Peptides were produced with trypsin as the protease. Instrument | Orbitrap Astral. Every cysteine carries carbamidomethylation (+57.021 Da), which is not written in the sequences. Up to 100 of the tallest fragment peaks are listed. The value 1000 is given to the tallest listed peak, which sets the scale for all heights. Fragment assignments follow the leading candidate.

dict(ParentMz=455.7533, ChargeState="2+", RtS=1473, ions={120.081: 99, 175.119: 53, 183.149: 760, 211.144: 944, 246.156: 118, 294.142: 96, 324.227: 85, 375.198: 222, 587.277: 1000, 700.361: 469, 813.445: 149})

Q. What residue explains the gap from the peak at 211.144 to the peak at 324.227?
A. Gap of 113.083 observed, consistent with residue mass 113.084 for leucine or isoleucine (L/I).

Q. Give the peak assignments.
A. 175.119 is y(1) +R; 246.156 is y(2) +A; 375.198 is y(3) +E; 587.277 is y(5) +PD; 294.142 is y(5)++; 700.361 is y(6) +I; 813.445 is y(7) +I; 211.144 is b(2) +PI; 324.227 is b(3) +I; 183.149 is a(2)

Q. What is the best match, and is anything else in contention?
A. PIIPDEAR
Certainty: 0.98

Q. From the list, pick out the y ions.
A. y1, y2, y3, y5, y6 and y7.

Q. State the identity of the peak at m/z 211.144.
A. Peak m/z 211.144 -> b(2): the first 2 residues (PI), charge 1+.